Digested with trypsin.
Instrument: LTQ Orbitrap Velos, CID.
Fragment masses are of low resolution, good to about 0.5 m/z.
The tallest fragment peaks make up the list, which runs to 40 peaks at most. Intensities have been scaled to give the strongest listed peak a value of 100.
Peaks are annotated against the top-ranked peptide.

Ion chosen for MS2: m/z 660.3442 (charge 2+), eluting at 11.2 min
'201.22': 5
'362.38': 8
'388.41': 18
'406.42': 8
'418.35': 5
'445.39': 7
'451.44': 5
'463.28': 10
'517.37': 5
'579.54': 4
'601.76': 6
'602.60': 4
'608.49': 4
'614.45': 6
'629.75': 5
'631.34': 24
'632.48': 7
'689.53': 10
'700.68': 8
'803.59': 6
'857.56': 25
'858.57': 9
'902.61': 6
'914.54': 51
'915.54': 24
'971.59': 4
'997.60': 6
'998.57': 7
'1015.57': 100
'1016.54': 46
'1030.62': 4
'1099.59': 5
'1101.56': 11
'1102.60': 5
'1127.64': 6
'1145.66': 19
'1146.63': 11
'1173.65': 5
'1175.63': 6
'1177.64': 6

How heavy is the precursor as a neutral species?
It comes to 1318.674 Da, via (m/z − 1.00728) × 2.

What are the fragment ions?
y3 +QDR	418.35
y4 +V	517.37
y5 +N	631.34
y7 +PE	857.56
y8 +G	914.54
b1 +[+304.2054]-T	406.42
b2 +G	463.28
b4 +PE	689.53
b5 +N	803.59
b6 +V	902.61
b7 +Q	1030.62
b8 +D	1145.66
y5-NH3	614.45
b2-H2O	445.39
b8-H2O	1127.64
y5 13C	632.48
y7 13C	858.57
y8 13C	915.54
b8 13C	1146.63

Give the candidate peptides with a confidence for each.
[+304.2054]-TGPENVQDR
Probability correct: 99%